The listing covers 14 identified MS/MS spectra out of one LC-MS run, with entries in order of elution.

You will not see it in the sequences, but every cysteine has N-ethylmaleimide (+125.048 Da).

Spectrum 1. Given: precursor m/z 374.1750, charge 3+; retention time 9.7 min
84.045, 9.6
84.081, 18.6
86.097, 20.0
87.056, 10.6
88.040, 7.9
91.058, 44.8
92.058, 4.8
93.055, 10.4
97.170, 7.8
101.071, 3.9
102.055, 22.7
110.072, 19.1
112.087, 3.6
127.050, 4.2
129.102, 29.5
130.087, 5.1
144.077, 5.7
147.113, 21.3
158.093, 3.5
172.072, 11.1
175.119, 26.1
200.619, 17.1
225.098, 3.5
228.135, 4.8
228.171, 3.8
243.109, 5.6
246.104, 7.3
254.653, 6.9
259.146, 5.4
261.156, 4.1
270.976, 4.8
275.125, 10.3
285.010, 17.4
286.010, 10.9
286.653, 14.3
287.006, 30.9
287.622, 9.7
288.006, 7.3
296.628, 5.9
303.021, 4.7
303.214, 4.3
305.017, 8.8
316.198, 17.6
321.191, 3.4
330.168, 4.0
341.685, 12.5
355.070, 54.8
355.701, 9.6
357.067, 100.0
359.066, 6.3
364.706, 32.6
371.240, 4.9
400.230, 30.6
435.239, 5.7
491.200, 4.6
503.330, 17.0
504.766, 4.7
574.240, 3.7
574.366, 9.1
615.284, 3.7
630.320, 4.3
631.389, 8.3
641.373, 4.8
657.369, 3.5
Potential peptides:
#1 HHSETEPQR: secure, 98%
Precursor mass error: -2.3 ppm; Protein's organism: Drosophila melanogaster; Observed mass: 1119.503 Da; Order not fixed by the main ion series: S3-E4, P7-Q8
Interpreted peaks:
y3 400.230
y1 175.119
Imm-E 102.055
Imm-H 110.072
y3++ 200.619
b2 275.125
b5-H2O++ 287.622
Imm-E-H2O 84.045
b4++ 246.104
b5++ 296.628
b4 491.200
y5 630.320
Imm-Q 101.071
b5-H2O 574.240
Imm-R-NH3 112.087
y1-NH3 158.093

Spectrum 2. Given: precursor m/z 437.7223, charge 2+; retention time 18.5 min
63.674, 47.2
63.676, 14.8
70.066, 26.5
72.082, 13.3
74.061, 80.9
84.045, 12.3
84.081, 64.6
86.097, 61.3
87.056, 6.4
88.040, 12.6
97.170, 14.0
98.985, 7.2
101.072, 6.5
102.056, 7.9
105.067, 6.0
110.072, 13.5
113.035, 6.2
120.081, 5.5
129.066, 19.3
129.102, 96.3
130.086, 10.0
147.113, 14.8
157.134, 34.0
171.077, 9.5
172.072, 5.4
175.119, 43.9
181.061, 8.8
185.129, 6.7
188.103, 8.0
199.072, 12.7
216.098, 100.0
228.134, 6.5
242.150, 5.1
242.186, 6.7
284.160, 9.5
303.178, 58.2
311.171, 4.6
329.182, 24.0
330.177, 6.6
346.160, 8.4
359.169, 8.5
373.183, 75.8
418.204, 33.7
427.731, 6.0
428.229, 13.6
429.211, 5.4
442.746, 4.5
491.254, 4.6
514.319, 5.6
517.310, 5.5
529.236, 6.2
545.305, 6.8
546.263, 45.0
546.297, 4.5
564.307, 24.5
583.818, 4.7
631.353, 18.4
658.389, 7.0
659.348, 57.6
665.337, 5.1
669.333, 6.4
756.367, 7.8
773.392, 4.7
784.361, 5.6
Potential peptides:
#1 TNLQDQR: secure, 99%
Precursor mass error: -0.5 ppm; Protein's organism: Drosophila melanogaster; Observed mass: 873.430 Da; Order not fixed by the main ion series: none
Interpreted peaks:
b2 216.098
a1 74.061
Imm-L/I 86.097
y2 303.178
y5 659.348
y4 546.263
y1 175.119
y3 418.204
b3 329.182
b2-NH3 199.072
Imm-D 88.040
Imm-Q-NH3 84.045
a2 188.103
y6-NH3 756.367
y5++ 330.177
Imm-Q 101.072
NL internal 228.134
Imm-N 87.056
y4-NH3 529.236
precursor-NH3++ 429.211
LQ internal 242.150
y6 773.392
b3-H2O 311.171

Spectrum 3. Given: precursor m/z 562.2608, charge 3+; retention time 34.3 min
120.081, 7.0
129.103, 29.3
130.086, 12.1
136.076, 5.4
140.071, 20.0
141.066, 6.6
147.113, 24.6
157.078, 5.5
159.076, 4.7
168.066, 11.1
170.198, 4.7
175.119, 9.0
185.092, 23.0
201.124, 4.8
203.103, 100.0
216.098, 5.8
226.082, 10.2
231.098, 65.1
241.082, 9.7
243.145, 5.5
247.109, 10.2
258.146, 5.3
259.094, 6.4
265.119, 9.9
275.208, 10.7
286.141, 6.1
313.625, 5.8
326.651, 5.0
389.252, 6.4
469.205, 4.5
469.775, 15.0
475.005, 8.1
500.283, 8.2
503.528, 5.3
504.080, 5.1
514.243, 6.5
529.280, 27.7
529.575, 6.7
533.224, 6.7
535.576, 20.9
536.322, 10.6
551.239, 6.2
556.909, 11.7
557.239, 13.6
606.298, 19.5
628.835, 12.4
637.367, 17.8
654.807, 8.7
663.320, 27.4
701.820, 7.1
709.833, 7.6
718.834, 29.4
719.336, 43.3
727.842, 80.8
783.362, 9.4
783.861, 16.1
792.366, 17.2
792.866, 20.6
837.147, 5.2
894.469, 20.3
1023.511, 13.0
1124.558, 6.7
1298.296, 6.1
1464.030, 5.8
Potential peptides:
#1 TEENSTEEQTFNKK: secure, 99%
Precursor mass error: +1.1 ppm; Observed mass: 1683.761 Da; Order not fixed by the main ion series: E8-Q9
Interpreted peaks:
a2 203.103
y12++ 727.842
b2 231.098
y12-NH3++ 719.336
y12-H2O++ 718.834
y1-H2O 129.103
y11++ 663.320
y1 147.113
y13++ isotope 792.866
y7 894.469
y10++ 606.298
y5 637.367
y13++ 792.366
y13-H2O++ isotope 783.861
y8 1023.511
y1-NH3 130.086
y2 275.208
y4 536.322
EE-H2O internal 241.082
y13-H2O++ 783.362
y11-NH3++ 654.807
Imm-F 120.081
y9 1124.558
EE internal 259.094
y3 389.252
NK internal 243.145

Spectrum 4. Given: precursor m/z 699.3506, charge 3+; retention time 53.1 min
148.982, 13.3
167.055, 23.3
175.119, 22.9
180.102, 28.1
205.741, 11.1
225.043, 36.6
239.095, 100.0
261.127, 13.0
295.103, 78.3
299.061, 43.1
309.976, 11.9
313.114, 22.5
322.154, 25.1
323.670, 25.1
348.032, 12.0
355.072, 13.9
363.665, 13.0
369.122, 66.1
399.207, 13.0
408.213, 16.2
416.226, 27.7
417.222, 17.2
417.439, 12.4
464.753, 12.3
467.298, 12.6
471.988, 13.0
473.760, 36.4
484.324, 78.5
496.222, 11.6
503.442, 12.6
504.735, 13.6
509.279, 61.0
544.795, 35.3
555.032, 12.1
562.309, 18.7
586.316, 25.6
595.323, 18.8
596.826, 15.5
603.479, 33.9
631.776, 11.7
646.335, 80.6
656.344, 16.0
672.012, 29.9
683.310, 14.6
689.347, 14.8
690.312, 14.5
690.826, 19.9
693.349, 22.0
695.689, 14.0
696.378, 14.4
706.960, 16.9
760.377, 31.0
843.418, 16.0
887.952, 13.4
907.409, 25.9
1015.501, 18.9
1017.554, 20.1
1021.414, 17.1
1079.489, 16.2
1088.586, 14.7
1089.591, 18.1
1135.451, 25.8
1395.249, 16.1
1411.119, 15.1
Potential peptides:
#1 KPQAHPSSLAATM[Oxidation]NPQVM[Oxidation]R: secure, 99%
Precursor mass error: -0.1 ppm; Protein's organism: Drosophila melanogaster; Observed mass: 2095.030 Da; Order not fixed by the main ion series: K1-H5, P6-S8, P15-V17
Interpreted peaks:
y5 646.335
b10++ 509.279
b9++ 473.760
b11++ 544.795
y6 760.377
y7 907.409
b12-H2O++ 586.316
y2 322.154
y5++ 323.670
y1 175.119
precursor-H2O+++ 693.349
b10 1017.554
y9-CH4SO 1015.501
b12++ 595.323
b5 562.309
b11 isotope 1089.591
b8++ 417.222
b8-H2O++ 408.213
y9 1079.489
y7-CH4SO 843.418
b11 1088.586
y6-CH4SO 696.378
y8++ 504.735
b17++ 887.952
b9-H2O++ 464.753
y8-NH3++ 496.222

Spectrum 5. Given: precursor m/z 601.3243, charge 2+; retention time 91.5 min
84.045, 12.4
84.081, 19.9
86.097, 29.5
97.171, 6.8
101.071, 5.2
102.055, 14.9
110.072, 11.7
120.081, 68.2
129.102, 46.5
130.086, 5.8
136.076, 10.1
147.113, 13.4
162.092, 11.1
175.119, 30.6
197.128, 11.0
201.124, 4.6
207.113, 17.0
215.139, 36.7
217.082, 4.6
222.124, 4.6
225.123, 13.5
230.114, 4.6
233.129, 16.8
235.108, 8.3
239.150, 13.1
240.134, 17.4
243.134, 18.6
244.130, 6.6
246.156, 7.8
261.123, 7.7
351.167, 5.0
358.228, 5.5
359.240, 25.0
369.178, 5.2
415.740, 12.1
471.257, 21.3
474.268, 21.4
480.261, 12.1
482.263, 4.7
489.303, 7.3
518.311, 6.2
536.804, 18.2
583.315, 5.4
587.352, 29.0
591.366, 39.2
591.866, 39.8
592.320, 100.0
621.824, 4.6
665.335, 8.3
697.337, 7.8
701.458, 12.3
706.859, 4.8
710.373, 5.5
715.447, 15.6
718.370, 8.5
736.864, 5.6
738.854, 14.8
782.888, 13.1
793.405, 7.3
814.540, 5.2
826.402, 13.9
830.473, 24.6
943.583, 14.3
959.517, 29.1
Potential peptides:
#1 ELEDKLDIAR: secure, 99%
Precursor mass error: -0.8 ppm; Protein's organism: Drosophila melanogaster; Observed mass: 1200.634 Da; Order not fixed by the main ion series: none
Interpreted peaks:
precursor-H2O++ 592.320
a2 215.139
y1 175.119
Imm-L/I 86.097
y8 959.517
y5 587.352
y3 359.240
y7 830.473
y4 474.268
y8-H2O++ 471.257
Imm-K-NH3 84.081
b2 243.134
y9++ 536.804
y6 715.447
a1 102.055
b2-H2O 225.123
Imm-E-H2O 84.045
y8++ 480.261
y7++ 415.740
y2 246.156
DK internal 244.130
y6++ 358.228
b6-H2O 710.373

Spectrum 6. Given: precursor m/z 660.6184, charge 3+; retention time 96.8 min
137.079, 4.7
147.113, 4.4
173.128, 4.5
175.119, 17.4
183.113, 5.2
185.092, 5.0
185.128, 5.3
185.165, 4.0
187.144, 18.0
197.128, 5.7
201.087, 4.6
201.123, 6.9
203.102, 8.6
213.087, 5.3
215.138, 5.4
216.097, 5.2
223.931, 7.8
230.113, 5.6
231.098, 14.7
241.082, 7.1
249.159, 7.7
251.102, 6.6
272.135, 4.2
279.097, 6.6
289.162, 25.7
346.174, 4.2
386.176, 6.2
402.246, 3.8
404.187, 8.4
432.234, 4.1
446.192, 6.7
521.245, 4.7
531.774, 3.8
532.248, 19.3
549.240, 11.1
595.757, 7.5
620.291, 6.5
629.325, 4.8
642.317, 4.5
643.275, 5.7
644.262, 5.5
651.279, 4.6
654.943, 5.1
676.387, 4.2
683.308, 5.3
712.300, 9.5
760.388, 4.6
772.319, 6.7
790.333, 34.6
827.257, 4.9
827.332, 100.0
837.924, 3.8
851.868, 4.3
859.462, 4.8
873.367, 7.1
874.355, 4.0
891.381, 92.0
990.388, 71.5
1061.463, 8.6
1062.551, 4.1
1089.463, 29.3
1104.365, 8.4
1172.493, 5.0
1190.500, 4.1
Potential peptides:
#1 RDNYYDYVTEEQDNR: secure, 99%
Precursor mass error: +2.0 ppm; Observed mass: 1978.833 Da; Order not fixed by the main ion series: R1-D2
Interpreted peaks:
b6 827.332
y7 891.381
b7 990.388
y6 790.333
b8 1089.463
y2 289.162
y4 532.248
y1 175.119
TE internal 231.098
b4 549.240
b5 712.300
TE-CO internal 203.102
a8 1061.463
y3 404.187
b9++ 595.757
y7-H2O 873.367
VT internal 201.123
y6-H2O 772.319
y7++ 446.192
YD internal 279.097
YD-CO internal 251.102
b3 386.176
y5-H2O 643.275
y5-NH3 644.262
TE-H2O internal 213.087
VT-H2O internal 183.113
precursor-NH3+++ 654.943
b9-H2O 1172.493
a4 521.245
b10-H2O++ 651.279
VT-CO internal 173.128
b2 272.135
b9 1190.500
y7-NH3 874.355

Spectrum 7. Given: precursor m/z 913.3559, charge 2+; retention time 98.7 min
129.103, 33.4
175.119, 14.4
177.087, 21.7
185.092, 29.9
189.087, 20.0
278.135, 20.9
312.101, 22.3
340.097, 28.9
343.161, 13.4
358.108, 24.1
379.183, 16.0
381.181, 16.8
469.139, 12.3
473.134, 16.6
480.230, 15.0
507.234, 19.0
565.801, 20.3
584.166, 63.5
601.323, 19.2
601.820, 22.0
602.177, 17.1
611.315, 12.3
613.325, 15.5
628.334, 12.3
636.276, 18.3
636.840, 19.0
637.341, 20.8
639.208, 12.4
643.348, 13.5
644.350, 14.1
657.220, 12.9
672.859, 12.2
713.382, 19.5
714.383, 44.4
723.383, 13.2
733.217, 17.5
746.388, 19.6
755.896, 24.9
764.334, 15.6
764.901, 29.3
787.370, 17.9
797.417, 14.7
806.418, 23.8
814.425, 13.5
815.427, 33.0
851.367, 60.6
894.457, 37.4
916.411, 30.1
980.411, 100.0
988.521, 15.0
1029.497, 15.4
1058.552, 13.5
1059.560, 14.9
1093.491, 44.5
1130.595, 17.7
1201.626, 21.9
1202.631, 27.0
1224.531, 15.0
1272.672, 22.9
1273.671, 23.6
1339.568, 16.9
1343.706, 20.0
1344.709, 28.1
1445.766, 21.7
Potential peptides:
#1 ECEDMIESQEAM[Oxidation]NR: secure, 99%
Precursor mass error: +0.4 ppm; Observed mass: 1824.697 Da; Order not fixed by the main ion series: E1-C2, A11-N13
Interpreted peaks:
y8 980.411
b4-H2O 584.166
y7 851.367
y9 1093.491
y8-CH4SO 916.411
b2-H2O 340.097
b2 358.108
y4 507.234
y5 636.276
y7-CH4SO 787.370
b5 733.217
b4 602.177
y11 1339.568
CED internal 473.134
y6 764.334
y9-CH4SO 1029.497
y10 1224.531
y1 175.119
b3-H2O 469.139

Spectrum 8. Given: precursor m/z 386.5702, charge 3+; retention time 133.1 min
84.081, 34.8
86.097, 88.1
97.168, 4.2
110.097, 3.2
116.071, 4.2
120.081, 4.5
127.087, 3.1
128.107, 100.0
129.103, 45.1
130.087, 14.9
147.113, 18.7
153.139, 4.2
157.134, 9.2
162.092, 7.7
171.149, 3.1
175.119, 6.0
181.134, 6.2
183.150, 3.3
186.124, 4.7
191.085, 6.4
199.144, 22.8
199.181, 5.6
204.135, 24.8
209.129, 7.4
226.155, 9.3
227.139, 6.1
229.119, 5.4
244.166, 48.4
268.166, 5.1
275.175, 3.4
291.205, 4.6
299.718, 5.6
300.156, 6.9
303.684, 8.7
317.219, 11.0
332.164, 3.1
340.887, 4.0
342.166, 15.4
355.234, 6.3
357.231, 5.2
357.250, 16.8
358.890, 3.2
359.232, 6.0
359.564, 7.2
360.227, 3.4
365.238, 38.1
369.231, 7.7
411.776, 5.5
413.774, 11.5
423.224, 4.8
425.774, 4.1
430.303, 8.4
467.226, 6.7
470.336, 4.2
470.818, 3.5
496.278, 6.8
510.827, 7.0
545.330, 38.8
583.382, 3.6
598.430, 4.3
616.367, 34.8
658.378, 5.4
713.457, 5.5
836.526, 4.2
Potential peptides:
#1 M[Oxidation]AILDKLLPK: secure, 99%
Precursor mass error: -0.2 ppm; Protein's organism: Drosophila melanogaster; Observed mass: 1156.689 Da; Order not fixed by the main ion series: M1-I3
Interpreted peaks:
Imm-L/I 86.097
y2 244.166
y1-H2O 129.103
precursor-CH4SO+++ 365.238
Imm-K-NH3 84.081
y1 147.113
y3 357.250
y1-NH3 130.087
y7++ 413.774
y2-H2O 226.155
b5-CH4SO 496.278
a2 191.085
y2-NH3 227.139
y5++ 299.718
y6 713.457
y6++ 357.231
b3-CH4SO 268.166
y5-NH3++ 291.205
y5 598.430
y4 470.336
b3 332.164

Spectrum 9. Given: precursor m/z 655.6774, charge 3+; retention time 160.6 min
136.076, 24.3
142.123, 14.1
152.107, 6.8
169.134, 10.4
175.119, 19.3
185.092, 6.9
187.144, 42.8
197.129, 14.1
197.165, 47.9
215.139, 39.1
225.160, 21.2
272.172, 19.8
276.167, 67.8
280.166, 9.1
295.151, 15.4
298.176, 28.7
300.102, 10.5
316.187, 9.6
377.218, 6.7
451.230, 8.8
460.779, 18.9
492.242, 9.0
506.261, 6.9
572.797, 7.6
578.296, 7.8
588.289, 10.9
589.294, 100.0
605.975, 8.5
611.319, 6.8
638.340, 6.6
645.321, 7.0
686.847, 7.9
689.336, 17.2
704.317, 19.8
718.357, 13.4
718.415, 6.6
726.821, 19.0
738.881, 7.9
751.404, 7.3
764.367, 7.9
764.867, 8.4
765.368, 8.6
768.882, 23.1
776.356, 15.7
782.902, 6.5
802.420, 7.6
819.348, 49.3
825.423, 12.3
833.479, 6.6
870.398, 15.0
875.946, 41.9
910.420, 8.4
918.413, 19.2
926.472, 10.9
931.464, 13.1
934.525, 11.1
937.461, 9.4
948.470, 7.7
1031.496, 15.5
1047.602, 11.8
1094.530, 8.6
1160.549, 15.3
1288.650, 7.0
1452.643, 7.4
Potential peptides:
#1 LTTITFKELVDDPTDTR: secure, 99%
Precursor mass error: +0.1 ppm; Observed mass: 1964.010 Da; Order not fixed by the main ion series: F6-K7, T14-D15
Interpreted peaks:
y5 589.294
y2 276.167
y7 819.348
a2 187.144
y15++ 875.946
b2 215.139
b3-H2O 298.176
y13++ 768.882
y6 704.317
y1 175.119
y8 918.413
y9 1031.496
y5++ 295.151
y10 1160.549
b2-H2O 197.129
y12++ 718.357
y14++ 825.423
b9 1047.602
b8 934.525
y16++ 926.472
b3 316.187
y4 492.242
TFKE internal 506.261
TFK internal 377.218

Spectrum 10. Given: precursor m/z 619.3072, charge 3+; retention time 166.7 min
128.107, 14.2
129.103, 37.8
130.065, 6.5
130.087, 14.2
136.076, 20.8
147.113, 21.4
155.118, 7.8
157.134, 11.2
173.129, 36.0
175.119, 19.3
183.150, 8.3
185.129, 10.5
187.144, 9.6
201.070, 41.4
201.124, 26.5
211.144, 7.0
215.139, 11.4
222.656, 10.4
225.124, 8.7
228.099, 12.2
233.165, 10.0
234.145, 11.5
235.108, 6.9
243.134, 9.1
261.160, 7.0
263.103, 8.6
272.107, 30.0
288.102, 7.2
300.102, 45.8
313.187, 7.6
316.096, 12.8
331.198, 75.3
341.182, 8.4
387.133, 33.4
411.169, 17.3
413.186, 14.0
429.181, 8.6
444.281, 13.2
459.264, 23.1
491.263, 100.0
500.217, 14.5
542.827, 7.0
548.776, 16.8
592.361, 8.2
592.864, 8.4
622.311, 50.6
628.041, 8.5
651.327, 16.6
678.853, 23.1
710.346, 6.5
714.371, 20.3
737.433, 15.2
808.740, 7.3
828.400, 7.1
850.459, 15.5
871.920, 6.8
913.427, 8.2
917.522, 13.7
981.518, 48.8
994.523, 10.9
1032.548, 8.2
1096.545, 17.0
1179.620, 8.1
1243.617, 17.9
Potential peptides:
#1 LSCAIFDPM[Oxidation]GHVLPSK: secure, 99%
Precursor mass error: -0.6 ppm; Protein's organism: Drosophila melanogaster; Observed mass: 1854.900 Da; Order not fixed by the main ion series: P8-M9, G10-V12
Interpreted peaks:
y9++ 491.263
y3 331.198
y11++ 622.311
y9 981.518
CA internal 300.102
y1-H2O 129.103
a2 173.129
SCA internal 387.133
CA-CO internal 272.107
b2 201.124
y12++ 678.853
y9-CH4SO++ 459.264
y1 147.113
y13++ 714.371
y11 1243.617
b3-H2O 411.169
y10 1096.545
y10++ 548.776
PM[Oxidation]GHVL internal 651.327
y7 737.433
b4 500.217
y1-NH3 130.087
CAI internal 413.186
y9-CH4SO 917.522
y4 444.281
SC internal 316.096
y2 234.145
AI-CO internal 157.134
AI internal 185.129
IF-CO internal 233.165
b3 429.181
FD internal 263.103
LP-CO internal 183.150
y10-CH4SO 1032.548
y11-CH4SO 1179.620
y3-H2O 313.187
SC-CO internal 288.102
y14++ 828.400
LP internal 211.144
IF internal 261.160
FD-CO internal 235.108
y15++ 871.920

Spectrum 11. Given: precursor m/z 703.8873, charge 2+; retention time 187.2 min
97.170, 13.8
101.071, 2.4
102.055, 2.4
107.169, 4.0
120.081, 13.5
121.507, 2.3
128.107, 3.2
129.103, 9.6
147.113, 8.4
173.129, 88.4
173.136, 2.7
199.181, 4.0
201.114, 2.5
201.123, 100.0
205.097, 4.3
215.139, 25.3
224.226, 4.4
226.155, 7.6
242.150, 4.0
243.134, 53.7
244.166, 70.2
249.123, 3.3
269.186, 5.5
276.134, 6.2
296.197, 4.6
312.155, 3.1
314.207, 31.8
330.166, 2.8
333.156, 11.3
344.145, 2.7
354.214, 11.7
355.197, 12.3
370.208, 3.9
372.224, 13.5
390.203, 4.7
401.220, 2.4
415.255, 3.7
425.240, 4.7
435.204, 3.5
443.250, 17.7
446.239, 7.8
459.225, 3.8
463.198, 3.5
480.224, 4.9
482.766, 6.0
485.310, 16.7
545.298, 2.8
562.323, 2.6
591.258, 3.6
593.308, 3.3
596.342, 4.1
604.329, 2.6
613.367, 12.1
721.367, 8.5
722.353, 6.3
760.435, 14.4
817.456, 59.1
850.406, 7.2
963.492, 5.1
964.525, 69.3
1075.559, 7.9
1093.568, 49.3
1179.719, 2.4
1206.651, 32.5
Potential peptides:
#1 SIIEFGFQLQPK: secure, 99%
Precursor mass error: -0.4 ppm; Observed mass: 1405.760 Da; Order not fixed by the main ion series: S1-I2
Interpreted peaks:
b2 201.123
a2 173.129
y2 244.166
y8 964.525
y7 817.456
IE internal 243.134
y9 1093.568
y10 1206.651
b3 314.207
IE-CO internal 215.139
b4 443.250
y4 485.310
y6 760.435
Imm-F 120.081
y3 372.224
y3-NH3 355.197
y5 613.367
y3-H2O 354.214
GFQ internal 333.156
y1-H2O 129.103
y1 147.113
y9-H2O 1075.559
GFQL internal 446.239
y2-H2O 226.155
FQ internal 276.134
y8++ 482.766
FGFQ internal 480.224
b4-H2O 425.240
IEF internal 390.203
b3-H2O 296.197
FG internal 205.097
y5-NH3 596.342
QL internal 242.150
QLQ internal 370.208
a4 415.255
Imm-Q 101.071
Imm-E 102.055

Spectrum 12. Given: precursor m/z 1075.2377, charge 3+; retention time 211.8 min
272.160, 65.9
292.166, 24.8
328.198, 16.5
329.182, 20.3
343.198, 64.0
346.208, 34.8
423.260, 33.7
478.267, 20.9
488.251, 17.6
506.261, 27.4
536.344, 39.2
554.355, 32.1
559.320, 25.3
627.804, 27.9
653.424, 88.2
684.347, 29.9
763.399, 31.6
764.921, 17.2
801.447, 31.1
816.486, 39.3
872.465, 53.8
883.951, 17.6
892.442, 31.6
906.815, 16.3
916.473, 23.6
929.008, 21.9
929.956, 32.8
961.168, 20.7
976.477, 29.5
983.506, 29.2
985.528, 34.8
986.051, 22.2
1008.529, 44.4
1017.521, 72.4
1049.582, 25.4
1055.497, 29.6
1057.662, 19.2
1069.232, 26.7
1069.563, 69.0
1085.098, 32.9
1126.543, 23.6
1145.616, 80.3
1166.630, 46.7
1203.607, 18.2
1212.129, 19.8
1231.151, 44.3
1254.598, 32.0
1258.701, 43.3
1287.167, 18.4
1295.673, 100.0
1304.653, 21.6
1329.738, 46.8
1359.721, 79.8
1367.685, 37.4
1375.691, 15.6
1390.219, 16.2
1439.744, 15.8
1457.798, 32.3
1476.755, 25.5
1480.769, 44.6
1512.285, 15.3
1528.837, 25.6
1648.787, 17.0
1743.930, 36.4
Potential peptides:
#1 SIAAYKEEYAQLISQAQAIKTDLENVQAK: secure, 99%
Precursor mass error: +4.4 ppm; Protein's organism: Drosophila melanogaster; Observed mass: 3222.691 Da; Order not fixed by the main ion series: S1-I2, S14-Q15, L23-E24, Q27-K29
Interpreted peaks:
y23++ 1295.673
y10 1145.616
y24++ 1359.721
y9 1017.521
precursor-NH3+++ 1069.563
b3 272.160
b4 343.198
y16++ 872.465
y12 1329.738
y21++ 1166.630
b13 1480.769
y27+++ 1008.529
y22++ 1231.151
y11 1258.701
b12 1367.685
y16 1743.930
y3 346.208
y20++ 1085.098
y13 1457.798
b11 1254.598
b8 892.442
b7 763.399
y7 801.447
b12++ 684.347
b9 1055.497
b18++ 983.506
b11++ 627.804
b5 506.261
precursor-H2O+++ 1069.232
y14 1528.837
y19++ 1049.582
y5 559.320
YK internal 292.166
b10 1126.543
y8 916.473
y17++ 929.008
a5 478.267
y3-NH3 329.182
b22++ 1212.129
y23-NH3++ 1287.167
b22-NH3++ 1203.607
b16++ 883.951
b5-H2O 488.251
y14++ 764.921
y3-H2O 328.198
b25++ 1390.219
b26++ 1439.744
y27++ 1512.285

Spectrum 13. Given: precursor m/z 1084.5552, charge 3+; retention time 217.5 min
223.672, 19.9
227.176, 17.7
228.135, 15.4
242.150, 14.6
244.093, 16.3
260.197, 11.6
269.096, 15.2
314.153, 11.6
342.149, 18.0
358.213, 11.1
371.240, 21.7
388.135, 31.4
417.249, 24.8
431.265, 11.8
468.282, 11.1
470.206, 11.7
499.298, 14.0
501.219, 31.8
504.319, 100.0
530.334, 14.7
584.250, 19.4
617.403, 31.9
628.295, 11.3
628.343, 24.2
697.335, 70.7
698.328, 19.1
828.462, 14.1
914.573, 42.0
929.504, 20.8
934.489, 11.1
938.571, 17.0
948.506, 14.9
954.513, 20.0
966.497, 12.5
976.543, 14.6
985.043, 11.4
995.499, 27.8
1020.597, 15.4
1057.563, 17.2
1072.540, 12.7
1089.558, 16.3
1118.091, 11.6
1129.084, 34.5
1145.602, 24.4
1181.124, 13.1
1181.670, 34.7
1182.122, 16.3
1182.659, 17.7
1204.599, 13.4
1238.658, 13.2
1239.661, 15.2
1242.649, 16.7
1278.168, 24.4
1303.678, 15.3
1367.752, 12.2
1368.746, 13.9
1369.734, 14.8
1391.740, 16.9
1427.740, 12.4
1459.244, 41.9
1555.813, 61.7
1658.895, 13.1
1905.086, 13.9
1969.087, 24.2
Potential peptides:
#1 CLQNLANLIEFGGKEQYM[Oxidation]EVVNPFILK: probable, 90%
Precursor mass error: +1.0 ppm; Protein's organism: Drosophila melanogaster; Observed mass: 3250.644 Da; Order not fixed by the main ion series: C1-L2, N7-L8, E10-F11, G12-N22, P23-I25, L26-K27
Interpreted peaks:
b5 697.335
y19++ 1129.084
y5 617.403
b8 995.499
y22++ 1278.168
b4 584.250
b2 342.149
y24++ 1391.740
y21++ 1242.649
y18++ 1072.540
b3 470.206
y2 260.197
a2 314.153
y16++ 934.489
PFI internal 358.213

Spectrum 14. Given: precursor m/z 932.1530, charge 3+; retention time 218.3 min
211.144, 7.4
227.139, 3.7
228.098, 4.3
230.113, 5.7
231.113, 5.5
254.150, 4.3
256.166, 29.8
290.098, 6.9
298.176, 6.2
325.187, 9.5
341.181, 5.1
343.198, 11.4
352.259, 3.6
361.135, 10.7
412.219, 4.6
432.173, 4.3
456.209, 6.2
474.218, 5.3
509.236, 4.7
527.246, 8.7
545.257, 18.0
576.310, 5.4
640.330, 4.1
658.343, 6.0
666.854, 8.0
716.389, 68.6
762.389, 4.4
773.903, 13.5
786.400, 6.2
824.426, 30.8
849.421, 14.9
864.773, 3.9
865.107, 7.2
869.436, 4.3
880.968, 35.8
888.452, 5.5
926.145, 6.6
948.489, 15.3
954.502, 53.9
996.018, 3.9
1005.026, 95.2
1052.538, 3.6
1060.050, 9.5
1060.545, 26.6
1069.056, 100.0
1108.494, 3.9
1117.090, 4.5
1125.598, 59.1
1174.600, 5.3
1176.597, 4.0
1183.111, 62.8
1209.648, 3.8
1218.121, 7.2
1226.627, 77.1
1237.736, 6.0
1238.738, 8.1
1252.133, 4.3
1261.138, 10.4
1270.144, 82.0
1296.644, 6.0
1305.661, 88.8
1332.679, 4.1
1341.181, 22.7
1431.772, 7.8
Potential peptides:
#1 LAASSDLQTFLTDVRDIVSWSSNLR: secure, 99%
Precursor mass error: +2.7 ppm; Protein's organism: Drosophila melanogaster; Observed mass: 2793.437 Da; Order not fixed by the main ion series: D16-I17, S21-R25
Interpreted peaks:
y18++ 1069.056
y17++ 1005.026
y23++ 1305.661
y22++ 1270.144
y21++ 1226.627
y12++ 716.389
y20++ 1183.111
y19++ 1125.598
y16++ 954.502
y15++ 880.968
y14++ 824.426
b3 256.166
y18-NH3++ 1060.545
y24++ 1341.181
b6 545.257
y8 948.489
y7 849.421
y13++ 773.903
b4 343.198
ASSD internal 361.135
y22-H2O++ 1261.138
y18-H2O++ 1060.050
b4-H2O 325.187
b6-H2O 527.246
y11++ 666.854
y12 1431.772
y21-NH3++ 1218.121
SSD internal 290.098
precursor-H2O+++ 926.145
b8 786.400
b7 658.343
QT internal 230.113
y5 576.310
y20-NH3++ 1174.600
b5-H2O 412.219
y19-NH3++ 1117.090
y6 762.389
b9-H2O 869.436
b7-H2O 640.330
y10 1176.597
y17-H2O++ 996.018

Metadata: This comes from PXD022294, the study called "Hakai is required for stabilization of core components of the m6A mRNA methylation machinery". Material from Drosophila melanogaster was analysed. Sample conditions: strain: S2R+; material: cells; genotype: control knockdown (lacZ dsRNA). The digestion used trypsin. Instrument = Q Exactive Plus; fragmentation = HCD.